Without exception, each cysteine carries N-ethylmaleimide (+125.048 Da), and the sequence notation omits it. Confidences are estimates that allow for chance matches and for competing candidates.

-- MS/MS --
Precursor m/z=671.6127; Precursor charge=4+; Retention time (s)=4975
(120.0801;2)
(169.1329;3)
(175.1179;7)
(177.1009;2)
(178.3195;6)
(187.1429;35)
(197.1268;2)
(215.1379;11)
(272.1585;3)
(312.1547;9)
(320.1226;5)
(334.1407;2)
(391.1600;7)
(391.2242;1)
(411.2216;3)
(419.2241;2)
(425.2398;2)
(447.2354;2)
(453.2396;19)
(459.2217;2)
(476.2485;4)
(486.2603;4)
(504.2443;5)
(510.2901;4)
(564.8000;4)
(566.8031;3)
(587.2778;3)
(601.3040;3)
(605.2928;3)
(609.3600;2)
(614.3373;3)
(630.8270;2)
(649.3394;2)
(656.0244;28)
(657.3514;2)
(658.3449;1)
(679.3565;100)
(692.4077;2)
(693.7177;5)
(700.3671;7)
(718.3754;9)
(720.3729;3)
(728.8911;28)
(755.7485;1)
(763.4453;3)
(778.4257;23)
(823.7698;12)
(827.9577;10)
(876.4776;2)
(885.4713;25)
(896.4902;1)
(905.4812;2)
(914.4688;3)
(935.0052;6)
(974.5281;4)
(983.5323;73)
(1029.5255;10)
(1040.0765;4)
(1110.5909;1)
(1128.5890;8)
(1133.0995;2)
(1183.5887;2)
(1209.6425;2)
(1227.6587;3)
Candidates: {"TLGFDALPVN(+0.98)VVVPQTFNERPGRR": "99%"}
Chemical formula: C120H191N35O35
Theoretical neutral mass: 2682.4242 Da
Intensity explained: 90%
Backbone bonds with an ion: 14 of 23
Measured neutral mass: 2682.422 Da
Residues whose order the peaks leave open: T1-L2, D5-A6, T16-R23
Peak identities:
175.1179	y1
566.8031	y9^2
630.8270	y10^2
679.3565	y11^2
453.2396	y11^3
728.8911	y12^2
486.2603	y12^3
778.4257	y13^2
827.9577	y14^2
885.4713	y15^2
935.0052	y16^2
983.5323	y17^2
656.0244	y17^3
1040.0765	y18^2
693.7177	y18^3
1133.0995	y20^2
755.7485	y20^3
823.7698	y22^3
215.1379	b2
272.1585	b3
419.2241	b4
605.2928	b6
718.3754	b7
1029.5255	b10
1128.5890	b11
1227.6587	b12
720.3729	y12-17^2
974.5281	y17-18^2
197.1268	b2-18
587.2778	b6-18
700.3671	b7-18
896.4902	b9-18
1110.5909	b11-18
1209.6425	b12-18
187.1429	a2
312.1547	int PVN(+0.98)
320.1226	int GFD
334.1407	int FDA
391.1600	int FNE
411.2216	int PVN(+0.98)V
425.2398	int LPVN(+0.98)
510.2901	int PVN(+0.98)VV
609.3600	int PVN(+0.98)VVV
120.0801	Imm-F

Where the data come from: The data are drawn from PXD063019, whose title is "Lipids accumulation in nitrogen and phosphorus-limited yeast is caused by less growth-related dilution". The study's record names Yarrowia lipolytica and Rhodotorula toruloides. Recorded for this sample: strain: IFO0880; material: cells; method: label-free data-dependent acquisition, Orbitrap Fusion Lumos. The protease here was trypsin. Fragmentation type: HCD.